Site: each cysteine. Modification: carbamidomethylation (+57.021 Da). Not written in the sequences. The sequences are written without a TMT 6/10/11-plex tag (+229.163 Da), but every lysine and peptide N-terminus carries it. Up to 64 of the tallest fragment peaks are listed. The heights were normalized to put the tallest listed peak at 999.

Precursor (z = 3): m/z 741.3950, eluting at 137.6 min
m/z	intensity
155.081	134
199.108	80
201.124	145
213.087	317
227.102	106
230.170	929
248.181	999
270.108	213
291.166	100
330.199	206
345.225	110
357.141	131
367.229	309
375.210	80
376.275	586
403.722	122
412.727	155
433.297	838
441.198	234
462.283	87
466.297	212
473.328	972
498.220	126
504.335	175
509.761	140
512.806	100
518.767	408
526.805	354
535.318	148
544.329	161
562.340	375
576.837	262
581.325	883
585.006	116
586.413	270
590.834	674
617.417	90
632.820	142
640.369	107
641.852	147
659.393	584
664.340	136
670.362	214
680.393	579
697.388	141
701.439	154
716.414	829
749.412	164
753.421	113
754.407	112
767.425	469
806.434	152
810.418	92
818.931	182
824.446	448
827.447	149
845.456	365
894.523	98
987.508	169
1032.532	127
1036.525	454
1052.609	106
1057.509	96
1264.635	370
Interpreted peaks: 376.28 is y1 +K, 433.30 is y2 +G, 562.34 is y3 +E, 659.39 is y4 +P, 330.20 is y4(2+), 716.41 is y5 +G, 845.46 is y6 +E, 367.23 is b1 +H, 466.30 is b2 +V, 581.33 is b3 +D, 291.17 is b3(2+), 680.39 is b4 +V, 767.43 is b5 +S, 824.45 is b6 +G, 412.73 is b6(2+), 1036.53 is b8 +PD, 518.77 is b8(2+), 1264.64 is b10 +ID, 632.82 is b10(2+), 544.33 is y3-H2O, 827.45 is y6-H2O, 749.41 is b5-H2O, 375.21 is b5-H2O(2+), 806.43 is b6-H2O, 403.72 is b6-H2O(2+), 509.76 is b8-H2O(2+), 155.08 is internal GP, 199.11 is internal PE-CO, 213.09 is internal PD, 227.10 is internal PE, 270.11 is internal GPD, 357.14 is internal SGPD, 441.20 is internal PDID, 230.17 is cleaved tag
Call: HVDVSGPDIDIEGPEGK
Probability correct: 0.99
Chemical formula: C91[13C]8H158N22[15N]2O33; Precursor error: -0.0 ppm; Backbone bonds with an ion: 14 of 16; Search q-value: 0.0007; Source protein: Neuroblast differentiation-associated protein AHNAK (AHNAK, Q09666); Species: Homo sapiens; Cleavage: one end was not made by the enzyme; Residues the ladder does not order: P7-D8, I9-D10

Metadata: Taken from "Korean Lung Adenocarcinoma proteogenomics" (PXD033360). Sample species: Homo sapiens. Recorded for this sample: material: lung tissue; clinical group: never-smoker lung adenocarcinoma without EGFR or ALK alteration; extract: tryptic peptides, high-pH reversed-phase fraction, global proteome; fraction: 17. Proteins were proteolysed with trypsin. Instrument: Q Exactive; fragmentation: HCD.